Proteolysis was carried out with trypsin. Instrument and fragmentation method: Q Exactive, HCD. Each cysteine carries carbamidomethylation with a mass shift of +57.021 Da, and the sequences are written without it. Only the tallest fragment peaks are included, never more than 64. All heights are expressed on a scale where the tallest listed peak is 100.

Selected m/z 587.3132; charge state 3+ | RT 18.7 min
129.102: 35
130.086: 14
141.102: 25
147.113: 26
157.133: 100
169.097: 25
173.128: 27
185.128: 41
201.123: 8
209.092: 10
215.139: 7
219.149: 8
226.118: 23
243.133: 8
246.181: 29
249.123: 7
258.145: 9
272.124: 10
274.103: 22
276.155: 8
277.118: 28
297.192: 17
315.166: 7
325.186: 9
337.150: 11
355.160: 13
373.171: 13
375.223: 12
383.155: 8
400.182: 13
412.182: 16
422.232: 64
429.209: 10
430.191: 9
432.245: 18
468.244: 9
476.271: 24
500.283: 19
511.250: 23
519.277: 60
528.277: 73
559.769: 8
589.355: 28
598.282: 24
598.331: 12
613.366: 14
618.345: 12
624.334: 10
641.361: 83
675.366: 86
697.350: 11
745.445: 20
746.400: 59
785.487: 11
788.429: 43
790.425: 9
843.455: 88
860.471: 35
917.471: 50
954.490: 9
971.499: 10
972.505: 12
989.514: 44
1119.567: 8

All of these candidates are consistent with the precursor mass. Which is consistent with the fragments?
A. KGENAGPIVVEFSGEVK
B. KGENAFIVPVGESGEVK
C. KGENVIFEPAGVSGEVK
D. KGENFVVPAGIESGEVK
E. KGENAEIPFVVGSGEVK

KGENVIFEPAGVSGEVK, candidate C. Matched b and y ions per candidate: 7 for A, 7 for B, 18 for C, 7 for D and 8 for E.

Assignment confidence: very strong
Peak identities:
129.10  y1-H2O
130.09  y1-NH3
147.11  y1
169.10  b2-NH3
226.12  PAG internal
246.18  y2
249.12  FE-CO internal
274.10  SGE internal
277.12  FE internal
315.17  b3
325.19  PAGV internal
355.16  EPAG internal
373.17  VSGE internal
375.22  y3
400.18  GENV internal
412.18  b4-NH3
422.23  y9 2+
429.21  b4
432.25  y4
500.28  a5
511.25  b5-NH3
519.28  y5
528.28  b5
613.37  a6
618.35  y6
624.33  b6-NH3
641.36  b6
675.37  y7
746.40  y8
788.43  b7
843.46  y9
917.47  b8
954.49  y10-H2O
972.51  y10
1119.57  y11